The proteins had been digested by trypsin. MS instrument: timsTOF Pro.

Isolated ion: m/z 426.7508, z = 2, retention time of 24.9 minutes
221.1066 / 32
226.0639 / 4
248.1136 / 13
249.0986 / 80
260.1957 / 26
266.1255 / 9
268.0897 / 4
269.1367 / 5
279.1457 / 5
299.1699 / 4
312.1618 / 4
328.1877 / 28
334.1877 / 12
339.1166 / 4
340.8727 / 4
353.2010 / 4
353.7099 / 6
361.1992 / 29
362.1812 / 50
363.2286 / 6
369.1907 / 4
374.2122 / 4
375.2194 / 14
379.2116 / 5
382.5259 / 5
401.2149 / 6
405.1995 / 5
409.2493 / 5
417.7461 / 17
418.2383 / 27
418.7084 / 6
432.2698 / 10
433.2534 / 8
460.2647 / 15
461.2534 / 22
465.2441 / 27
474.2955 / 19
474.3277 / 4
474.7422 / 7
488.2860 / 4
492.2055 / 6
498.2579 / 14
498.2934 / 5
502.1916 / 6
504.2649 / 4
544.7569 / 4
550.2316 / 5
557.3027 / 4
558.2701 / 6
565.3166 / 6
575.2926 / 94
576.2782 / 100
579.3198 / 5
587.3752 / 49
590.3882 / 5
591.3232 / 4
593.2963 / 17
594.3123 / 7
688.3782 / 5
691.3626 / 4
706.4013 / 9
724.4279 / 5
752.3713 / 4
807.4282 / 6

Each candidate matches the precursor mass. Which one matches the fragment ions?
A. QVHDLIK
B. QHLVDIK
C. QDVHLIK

Answer B: QHLVDIK.

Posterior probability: 0.99
Peak labels:
b2-H2O: 248.11
b2-NH3: 249.10
y2: 260.20
b2: 266.13
LVD internal: 328.19
y6-H2O++: 353.71
b3-H2O: 361.20
b3-NH3: 362.18
y3: 375.22
b3: 379.21
parent-H2O++: 417.75
parent-NH3++: 418.24
b4-H2O: 460.26
b4-NH3: 461.25
HLVD internal: 465.24
y4: 474.30
b5-H2O: 575.29
b5-NH3: 576.28
y5: 587.38
b5: 593.30
b6-H2O: 688.38
b6: 706.40
y6: 724.43